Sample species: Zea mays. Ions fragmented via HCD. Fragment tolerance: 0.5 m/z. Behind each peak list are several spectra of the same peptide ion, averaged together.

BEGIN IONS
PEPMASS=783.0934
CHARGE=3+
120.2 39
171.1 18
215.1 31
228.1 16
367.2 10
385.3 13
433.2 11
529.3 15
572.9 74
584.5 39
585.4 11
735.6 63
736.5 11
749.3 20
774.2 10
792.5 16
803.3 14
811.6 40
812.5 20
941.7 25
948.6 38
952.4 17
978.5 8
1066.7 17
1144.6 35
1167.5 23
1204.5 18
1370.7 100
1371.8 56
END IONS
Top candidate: LTSFQSDVVPEPVHVVPVIER, probability 0.90
Modified residues: none | Molecular formula: C107H171N27O32 | Theoretical neutral mass: 2346.2583 Da | Intensity explained: 61% | Backbone bonds with an ion: 6 of 20 | Order not fixed by the main ion series: L1-T2, S3-V8, P10-E11, P12-V13, V15-R21
Peak labels: 120.2 F immonium, 215.1 b2, 572.9 y10(2+), 735.6 y13(2+), 811.6 y7, 812.5 y7 13C, 948.6 y8, 1144.6 y10, 1370.7 y12, 1371.8 y12 13C